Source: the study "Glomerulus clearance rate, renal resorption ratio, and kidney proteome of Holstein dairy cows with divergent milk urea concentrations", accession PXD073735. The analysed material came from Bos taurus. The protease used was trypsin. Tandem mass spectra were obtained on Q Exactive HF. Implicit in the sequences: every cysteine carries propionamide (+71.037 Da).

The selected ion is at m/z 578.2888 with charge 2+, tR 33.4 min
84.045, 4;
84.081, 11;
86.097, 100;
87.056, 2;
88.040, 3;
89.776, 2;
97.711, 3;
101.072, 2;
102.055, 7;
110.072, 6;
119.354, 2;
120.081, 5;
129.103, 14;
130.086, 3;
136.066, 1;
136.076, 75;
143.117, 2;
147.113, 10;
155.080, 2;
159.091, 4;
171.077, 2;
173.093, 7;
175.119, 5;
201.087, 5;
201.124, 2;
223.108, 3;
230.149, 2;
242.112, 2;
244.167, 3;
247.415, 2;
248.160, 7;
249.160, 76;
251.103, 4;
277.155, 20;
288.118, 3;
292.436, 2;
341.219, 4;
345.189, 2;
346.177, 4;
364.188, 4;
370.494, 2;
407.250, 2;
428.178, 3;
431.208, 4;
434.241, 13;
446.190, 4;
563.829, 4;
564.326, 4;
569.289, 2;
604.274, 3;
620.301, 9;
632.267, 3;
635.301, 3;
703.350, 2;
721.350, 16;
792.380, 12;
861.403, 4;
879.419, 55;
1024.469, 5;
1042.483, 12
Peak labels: 147.113: y_1, 248.160: y_2, 434.241: y_3, 620.301: y_5, 721.350: y_6, 792.380: y_7, 879.419: y_8, 1042.483: y_9, 277.155: b_2, 364.188: b_3, 129.103: y_1-H2O, 130.086: y_1-NH3, 230.149: y_2-H2O, 861.403: y_8-H2O, 431.208: y_8-H2O(2+), 1024.469: y_9-H2O, 346.177: b_3-H2O, 249.160: a_2, 155.080: int(AT-H2O), 173.093: int(AT), 223.108: int(YS-CO), 251.103: int(YS), 288.118: int(TGE), 84.045: imm. E-H2O, 84.081: imm. K-NH3, 86.097: imm. L/I, 102.055: imm. E, 136.076: imm. Y, 159.091: imm. W
Match: IYSATGEWTK
Estimated probability: 0.99
PTMs: none | Elemental formula: C53H78N12O17 | Calculated monoisotopic mass: 1154.5608 Da | Precursor error: +2.0 ppm | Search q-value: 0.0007 | Cleavage: one end was not made by the enzyme